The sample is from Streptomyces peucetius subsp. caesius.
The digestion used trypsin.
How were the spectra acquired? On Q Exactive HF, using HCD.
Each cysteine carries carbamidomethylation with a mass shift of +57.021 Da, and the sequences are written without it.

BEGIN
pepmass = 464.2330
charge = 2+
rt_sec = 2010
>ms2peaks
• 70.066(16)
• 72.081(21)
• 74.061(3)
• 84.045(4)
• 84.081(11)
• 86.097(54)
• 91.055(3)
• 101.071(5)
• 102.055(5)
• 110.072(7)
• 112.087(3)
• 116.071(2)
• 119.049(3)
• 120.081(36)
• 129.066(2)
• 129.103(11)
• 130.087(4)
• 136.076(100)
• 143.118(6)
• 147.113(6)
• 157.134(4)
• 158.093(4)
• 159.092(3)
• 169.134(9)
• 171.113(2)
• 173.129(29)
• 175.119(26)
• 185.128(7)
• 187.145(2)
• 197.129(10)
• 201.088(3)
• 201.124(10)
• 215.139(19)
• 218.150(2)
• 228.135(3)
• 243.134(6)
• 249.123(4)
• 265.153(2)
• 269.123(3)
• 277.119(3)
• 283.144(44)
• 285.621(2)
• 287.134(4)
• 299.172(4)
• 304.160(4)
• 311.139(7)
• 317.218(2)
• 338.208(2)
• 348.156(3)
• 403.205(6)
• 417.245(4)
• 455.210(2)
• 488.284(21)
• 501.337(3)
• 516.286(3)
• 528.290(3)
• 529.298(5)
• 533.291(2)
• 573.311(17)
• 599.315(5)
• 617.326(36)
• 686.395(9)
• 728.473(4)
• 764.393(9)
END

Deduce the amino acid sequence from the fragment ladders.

The neutral mass is 926.451 Da for the 2+ precursor at m/z 464.2330.

y ions read from the C-terminal end; the starting point is water plus a proton (19.018):
y1 175.119: +156.101 = R
y2 304.160: +129.041 = E
y3 417.245: +113.085 = L/I
y4 488.284: +71.039 = A
y5 617.326: +129.042 = E
y6 764.393: +147.067 = F
MH+ - last y ion: 163.07 = Y

The peptide that matches is YFEAIER, with a calculated mass of 926.450 Da. The steps do not tell L from I, so the letters chosen there are not shown by the ladders.

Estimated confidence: 99%
Peak identities: 175.119 is y1+ | 304.160 is y2+ | 417.245 is y3+ | 488.284 is y4+ | 617.326 is y5+ | 764.393 is y6+ | 311.139 is b2+ | 158.093 is y1-NH3+ | 287.134 is y2-NH3+ | 599.315 is y5-H2O+ | 283.144 is a2+ | 157.134 is internal AI-CO | 185.128 is internal AI | 201.088 is internal EA | 215.139 is internal IE-CO | 243.134 is internal IE | 249.123 is internal FE-CO | 277.119 is internal FE | 348.156 is internal FEA | 84.045 is imm. E-H2O | 86.097 is imm. L/I | 102.055 is imm. E | 112.087 is imm. R-NH3 | 120.081 is imm. F | 136.076 is imm. Y